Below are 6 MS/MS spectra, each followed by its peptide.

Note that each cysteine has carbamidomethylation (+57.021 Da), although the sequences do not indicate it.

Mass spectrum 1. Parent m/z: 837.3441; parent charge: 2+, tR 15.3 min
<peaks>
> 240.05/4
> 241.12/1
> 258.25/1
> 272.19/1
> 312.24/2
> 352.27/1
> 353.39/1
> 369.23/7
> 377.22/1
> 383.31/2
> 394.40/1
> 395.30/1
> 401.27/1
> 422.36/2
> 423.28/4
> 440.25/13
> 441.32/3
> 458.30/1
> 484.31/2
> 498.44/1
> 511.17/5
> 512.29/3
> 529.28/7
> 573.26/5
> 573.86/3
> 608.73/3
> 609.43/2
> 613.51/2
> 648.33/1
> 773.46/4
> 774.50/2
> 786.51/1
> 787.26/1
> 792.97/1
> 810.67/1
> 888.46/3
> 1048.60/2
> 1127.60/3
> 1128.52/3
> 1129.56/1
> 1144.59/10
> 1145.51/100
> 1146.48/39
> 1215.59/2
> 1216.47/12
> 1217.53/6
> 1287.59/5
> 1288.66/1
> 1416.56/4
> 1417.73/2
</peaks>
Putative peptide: EQEAAPCDCDGGTQK[Label:13C(6)15N(2)]
Probability correct: 99%
PTMs: a heavy SILAC label on K15
Mass error: +11.2 ppm
Peak annotations: 773.46 y7; 888.46 y8; 1145.51 y10; 573.26 y10 2+; 608.73 y11 2+; 1287.59 y12; 1416.56 y13; 529.28 b5; 423.28 y4-H2O; 1127.60 y10-H2O; 240.05 b2-H2O; 369.23 b3-H2O; 440.25 b4-H2O; 511.17 b5-H2O; 1216.47 y11 or b11-NH3; 774.50 y7 M+1; 1146.48 y10 M+1; 1288.66 y12 M+1; 1417.73 y13 M+1

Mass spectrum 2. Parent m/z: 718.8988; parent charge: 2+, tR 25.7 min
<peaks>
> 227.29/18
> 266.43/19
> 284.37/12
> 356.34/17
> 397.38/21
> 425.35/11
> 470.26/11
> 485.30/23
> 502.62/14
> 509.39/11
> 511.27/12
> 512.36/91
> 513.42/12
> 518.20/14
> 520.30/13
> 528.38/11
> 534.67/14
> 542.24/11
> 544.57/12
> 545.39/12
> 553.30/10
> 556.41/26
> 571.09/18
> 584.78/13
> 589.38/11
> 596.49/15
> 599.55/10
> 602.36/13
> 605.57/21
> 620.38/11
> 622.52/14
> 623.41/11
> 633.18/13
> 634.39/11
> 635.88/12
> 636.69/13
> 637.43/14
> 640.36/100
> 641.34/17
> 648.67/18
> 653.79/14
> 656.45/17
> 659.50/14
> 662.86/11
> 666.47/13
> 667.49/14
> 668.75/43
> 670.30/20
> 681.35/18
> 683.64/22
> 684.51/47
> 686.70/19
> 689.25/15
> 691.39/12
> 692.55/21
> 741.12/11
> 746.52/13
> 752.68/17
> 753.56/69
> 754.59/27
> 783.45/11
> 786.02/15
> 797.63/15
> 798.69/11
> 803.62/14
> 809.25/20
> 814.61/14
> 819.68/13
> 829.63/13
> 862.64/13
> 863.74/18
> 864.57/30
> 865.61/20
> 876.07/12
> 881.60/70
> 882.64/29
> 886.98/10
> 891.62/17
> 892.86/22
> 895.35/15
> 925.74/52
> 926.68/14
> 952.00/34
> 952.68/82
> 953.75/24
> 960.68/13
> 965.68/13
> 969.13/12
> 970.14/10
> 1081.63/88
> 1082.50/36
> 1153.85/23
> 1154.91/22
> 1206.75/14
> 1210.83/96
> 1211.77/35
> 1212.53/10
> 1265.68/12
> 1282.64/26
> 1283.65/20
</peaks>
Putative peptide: LLEEAQLQDLEK[Label:13C(6)15N(2)]
Probability correct: 99%
PTMs: a heavy SILAC label on K12
Mass error: +12.6 ppm
Peak annotations: 284.37 y2; 397.38 y3; 512.36 y4; 640.36 y5; 753.56 y6; 881.60 y7; 952.68 y8; 1081.63 y9; 1210.83 y10; 227.29 b2; 356.34 b3; 485.30 b4; 556.41 b5; 684.51 b6; 797.63 b7; 925.74 b8; 1153.85 b10; 1282.64 b11; 666.47 b6-H2O; 667.49 b6-NH3; 1265.68 b11-NH3; 528.38 a5; 513.42 y4 M+1; 641.34 y5 M+1; 754.59 y6 M+1; 882.64 y7 M+1; 926.68 b8 M+1; 953.75 y8 M+1; 1082.50 y9 M+1; 1211.77 y10 M+1; 1283.65 b11 M+1

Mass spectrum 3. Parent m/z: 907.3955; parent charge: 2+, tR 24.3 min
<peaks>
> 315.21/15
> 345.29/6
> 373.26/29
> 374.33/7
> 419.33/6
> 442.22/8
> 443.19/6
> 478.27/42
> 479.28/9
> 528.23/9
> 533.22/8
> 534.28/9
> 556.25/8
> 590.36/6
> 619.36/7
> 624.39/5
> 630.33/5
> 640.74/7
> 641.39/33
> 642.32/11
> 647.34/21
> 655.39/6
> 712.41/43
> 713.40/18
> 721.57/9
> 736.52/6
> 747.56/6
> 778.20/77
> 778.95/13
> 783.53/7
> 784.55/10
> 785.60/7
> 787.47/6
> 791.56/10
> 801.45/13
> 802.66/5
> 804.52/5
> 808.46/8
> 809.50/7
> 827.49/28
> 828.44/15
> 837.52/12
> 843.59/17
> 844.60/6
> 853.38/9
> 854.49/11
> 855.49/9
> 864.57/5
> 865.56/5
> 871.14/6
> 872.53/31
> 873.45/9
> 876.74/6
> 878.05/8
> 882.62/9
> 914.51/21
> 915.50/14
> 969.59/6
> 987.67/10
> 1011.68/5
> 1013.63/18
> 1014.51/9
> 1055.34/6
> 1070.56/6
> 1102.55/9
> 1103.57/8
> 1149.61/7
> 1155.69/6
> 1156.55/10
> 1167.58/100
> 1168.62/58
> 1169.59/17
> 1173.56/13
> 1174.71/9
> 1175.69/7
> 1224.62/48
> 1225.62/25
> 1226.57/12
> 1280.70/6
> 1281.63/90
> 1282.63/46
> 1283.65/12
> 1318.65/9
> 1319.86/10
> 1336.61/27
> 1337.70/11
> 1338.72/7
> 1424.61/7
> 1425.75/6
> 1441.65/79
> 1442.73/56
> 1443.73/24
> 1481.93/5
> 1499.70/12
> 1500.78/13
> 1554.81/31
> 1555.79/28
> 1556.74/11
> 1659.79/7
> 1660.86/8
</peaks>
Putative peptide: CVICGGPGVSDAYYCK[Label:13C(6)15N(2)]
Probability correct: 99%
PTMs: a heavy SILAC label on K16
Mass error: +2.2 ppm
Peak annotations: 315.21 y2; 478.27 y3; 641.39 y4; 712.41 y5; 914.51 y7; 1013.63 y8; 1070.56 y9; 1167.58 y10; 1224.62 y11; 1281.63 y12; 1441.65 y13; 721.57 y13 2+; 1554.81 y14; 778.20 y14 2+; 373.26 b3; 533.22 b4; 590.36 b5; 647.34 b6; 801.45 b8; 1102.55 b11; 1173.56 b12; 1336.61 b13; 1499.70 b14; 1659.79 b15; 624.39 y4-NH3; 1149.61 y10-H2O; 1424.61 y13-NH3; 630.33 b6-NH3; 783.53 b8-H2O; 969.59 b10-H2O; 1155.69 b12-H2O; 1318.65 b13-H2O; 345.29 a3; 619.36 a6; 827.49 y6 or y15 2+; 374.33 b3 M+1; 479.28 y3 M+1; 642.32 y4 M+1; 713.40 y5 M+1; 915.50 y7 M+1; 1014.51 y8 M+1; 1168.62 y10 M+1; 1174.71 b12 M+1; 1225.62 y11 M+1; 1282.63 y12 M+1; 1337.70 b13 M+1; 1425.75 y13-NH3 M+1; 1442.73 y13 M+1; 1500.78 b14 M+1; 1555.79 y14 M+1; 1660.86 b15 M+1

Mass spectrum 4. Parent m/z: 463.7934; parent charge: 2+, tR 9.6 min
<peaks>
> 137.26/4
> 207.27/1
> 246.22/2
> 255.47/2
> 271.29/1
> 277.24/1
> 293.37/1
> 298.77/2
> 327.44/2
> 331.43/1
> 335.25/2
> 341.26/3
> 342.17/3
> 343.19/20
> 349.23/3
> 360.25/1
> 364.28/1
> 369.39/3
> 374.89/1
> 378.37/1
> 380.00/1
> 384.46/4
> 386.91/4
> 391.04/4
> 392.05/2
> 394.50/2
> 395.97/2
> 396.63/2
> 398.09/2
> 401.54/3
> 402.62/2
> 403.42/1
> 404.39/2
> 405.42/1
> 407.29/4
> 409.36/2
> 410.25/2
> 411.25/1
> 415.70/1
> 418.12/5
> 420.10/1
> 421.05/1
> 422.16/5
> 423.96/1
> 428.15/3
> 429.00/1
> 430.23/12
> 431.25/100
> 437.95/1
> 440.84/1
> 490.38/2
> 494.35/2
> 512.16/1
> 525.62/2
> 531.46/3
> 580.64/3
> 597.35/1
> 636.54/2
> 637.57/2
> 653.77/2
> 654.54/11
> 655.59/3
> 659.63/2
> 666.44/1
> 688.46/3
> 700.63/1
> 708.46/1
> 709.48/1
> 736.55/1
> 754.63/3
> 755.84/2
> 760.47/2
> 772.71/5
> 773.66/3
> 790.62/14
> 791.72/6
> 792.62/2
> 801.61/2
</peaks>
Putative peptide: K[Label:13C(6)15N(2)]K[Label:13C(6)15N(2)]EEQLK[Label:13C(6)15N(2)]
Probability correct: 99%
PTMs: a heavy SILAC label on K1, a heavy SILAC label on K2 and a heavy SILAC label on K7
Mass error: +6.9 ppm
Peak annotations: 654.54 y5; 790.62 y6; 395.97 y6 2+; 531.46 b4; 137.26 y1-H2O; 636.54 y5-H2O; 384.46 b3-H2O; 754.63 b6-H2O; 655.59 y5 M+1; 791.72 y6 M+1

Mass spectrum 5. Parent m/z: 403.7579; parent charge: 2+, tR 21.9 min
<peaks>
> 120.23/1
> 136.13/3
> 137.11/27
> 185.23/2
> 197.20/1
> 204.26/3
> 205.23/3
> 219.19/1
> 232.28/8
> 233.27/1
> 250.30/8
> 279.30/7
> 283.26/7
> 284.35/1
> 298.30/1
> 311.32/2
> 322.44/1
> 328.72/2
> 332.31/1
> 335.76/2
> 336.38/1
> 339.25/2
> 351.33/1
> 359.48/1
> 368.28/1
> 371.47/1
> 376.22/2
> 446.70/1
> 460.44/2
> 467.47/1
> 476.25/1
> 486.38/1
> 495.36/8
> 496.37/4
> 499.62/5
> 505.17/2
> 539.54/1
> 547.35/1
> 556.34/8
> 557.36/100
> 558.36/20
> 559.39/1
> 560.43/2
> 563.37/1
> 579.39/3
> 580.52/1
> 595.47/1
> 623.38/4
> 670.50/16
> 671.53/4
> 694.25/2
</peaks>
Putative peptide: K[Label:13C(6)15N(2)]IAAMVR[Label:13C(6)15N(4)]
Probability correct: 99%
PTMs: a heavy SILAC label on K1 and a heavy SILAC label on R7
Mass error: +6.1 ppm
Peak annotations: 557.36 y5; 279.30 y5 2+; 670.50 y6; 335.76 y6 2+; 250.30 b2; 232.28 b2-H2O; 495.36 a5; 558.36 y5 M+1; 671.53 y6 M+1

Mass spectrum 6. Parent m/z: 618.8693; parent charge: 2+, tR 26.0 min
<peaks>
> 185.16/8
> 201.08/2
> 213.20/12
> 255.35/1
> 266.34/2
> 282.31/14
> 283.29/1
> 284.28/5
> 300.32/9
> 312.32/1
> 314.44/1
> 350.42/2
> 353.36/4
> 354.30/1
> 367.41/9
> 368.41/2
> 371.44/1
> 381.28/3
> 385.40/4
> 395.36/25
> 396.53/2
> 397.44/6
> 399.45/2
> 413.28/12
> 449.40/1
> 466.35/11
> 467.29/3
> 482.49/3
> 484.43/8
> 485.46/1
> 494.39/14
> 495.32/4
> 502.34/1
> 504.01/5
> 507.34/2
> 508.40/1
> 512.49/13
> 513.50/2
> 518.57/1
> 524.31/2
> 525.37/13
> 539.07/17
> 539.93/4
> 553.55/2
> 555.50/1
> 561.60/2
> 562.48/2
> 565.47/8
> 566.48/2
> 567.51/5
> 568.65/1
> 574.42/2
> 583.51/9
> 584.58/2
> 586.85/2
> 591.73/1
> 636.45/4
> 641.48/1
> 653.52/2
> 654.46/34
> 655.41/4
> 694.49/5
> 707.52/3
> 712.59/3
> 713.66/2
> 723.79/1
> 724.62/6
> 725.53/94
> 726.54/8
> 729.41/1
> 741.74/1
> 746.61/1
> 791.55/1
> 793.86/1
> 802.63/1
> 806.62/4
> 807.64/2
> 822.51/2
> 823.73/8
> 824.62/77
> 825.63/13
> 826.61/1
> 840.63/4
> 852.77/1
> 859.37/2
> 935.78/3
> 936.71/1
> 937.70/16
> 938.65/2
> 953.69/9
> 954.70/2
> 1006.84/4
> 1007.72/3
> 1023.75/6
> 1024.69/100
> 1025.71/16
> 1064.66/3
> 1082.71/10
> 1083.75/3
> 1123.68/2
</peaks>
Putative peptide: LVSIVAEQLEK[Label:13C(6)15N(2)]
Probability correct: 99%
PTMs: a heavy SILAC label on K11
Mass error: +1.9 ppm
Peak annotations: 284.28 y2; 397.44 y3; 525.37 y4; 654.46 y5; 725.53 y6; 824.62 y7; 937.70 y8; 1024.69 y9; 213.20 b2; 300.32 b3; 512.49 b5; 583.51 b6; 712.59 b7; 840.63 b8; 953.69 b9; 1082.71 b10; 507.34 y4-H2O; 636.45 y5-H2O; 707.52 y6-H2O; 806.62 y7-H2O; 282.31 b3-H2O; 395.36 b4-H2O; 494.39 b5-H2O; 565.47 b6-H2O; 694.49 b7-H2O; 822.51 b8-H2O; 935.78 b9-H2O; 1064.66 b10-H2O; 185.16 a2; 385.40 a4; 484.43 a5; 396.53 b4-H2O M+1; 495.32 b5-H2O M+1; 513.50 b5 M+1; 566.48 b6-H2O M+1; 584.58 b6 M+1; 655.41 y5 M+1; 726.54 y6 M+1; 825.63 y7 M+1; 938.65 y8 M+1; 954.70 b9 M+1; 1025.71 y9 M+1; 1083.75 b10 M+1

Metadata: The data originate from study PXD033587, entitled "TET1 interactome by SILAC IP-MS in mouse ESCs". The biological source of the sample is Mus musculus. Sample details: material: embryonic stem cells; silac mix: empty vector IP (light) vs Tet1 FLAG IP (heavy). Proteolysis: trypsin. The instrument in this experiment was LTQ Orbitrap Velos; ions were fragmented by CID. Fragment m/z values are accurate only to about 0.5.